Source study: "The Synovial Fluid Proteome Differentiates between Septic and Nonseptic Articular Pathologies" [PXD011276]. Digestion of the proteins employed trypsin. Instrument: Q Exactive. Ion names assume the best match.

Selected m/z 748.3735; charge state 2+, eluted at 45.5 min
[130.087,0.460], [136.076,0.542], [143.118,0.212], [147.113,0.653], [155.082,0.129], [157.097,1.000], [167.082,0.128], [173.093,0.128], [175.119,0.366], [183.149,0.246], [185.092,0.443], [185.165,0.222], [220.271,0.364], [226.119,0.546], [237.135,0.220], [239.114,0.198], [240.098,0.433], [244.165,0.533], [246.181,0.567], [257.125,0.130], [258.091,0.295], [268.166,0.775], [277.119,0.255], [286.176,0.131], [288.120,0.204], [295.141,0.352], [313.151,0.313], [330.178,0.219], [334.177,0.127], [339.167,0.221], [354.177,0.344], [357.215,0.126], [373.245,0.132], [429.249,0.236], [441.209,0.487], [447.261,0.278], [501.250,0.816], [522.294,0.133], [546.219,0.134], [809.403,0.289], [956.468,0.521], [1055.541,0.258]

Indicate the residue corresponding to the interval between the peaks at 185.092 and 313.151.
gap=128.059; residue=glutamine (Q); residue mass=128.059

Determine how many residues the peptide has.
13 amino acid residues.

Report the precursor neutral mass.
Neutral mass = 2 × (m/z − 1.00728) = 1494.732 Da.

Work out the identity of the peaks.
147.113,y1
246.181,y2
522.294,y4
809.403,y7
956.468,y8
1055.541,y9
185.092,b2
313.151,b3
441.209,b4
130.087,y1-NH3
357.215,y3-H2O
167.082,b2-H2O
295.141,b3-H2O
157.097,a2
226.119,PQ internal
257.125,QQ internal
277.119,EF internal
288.120,SAE internal
334.177,VFS internal
354.177,PQQ internal

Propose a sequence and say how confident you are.
SPQQVFSAEFEVK 99%

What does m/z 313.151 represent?
The peak at m/z 313.151 comes from b3, that is, the first 3 residues (SPQ), charge 1+.

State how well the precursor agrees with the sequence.
Calc. m/z 748.3750, error -2.0 ppm.

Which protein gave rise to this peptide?
Complement C3 (C3, Q2UVX4, Bos taurus), residues 212 to 224 (shared; other genes: 1).

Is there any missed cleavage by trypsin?
None were missed.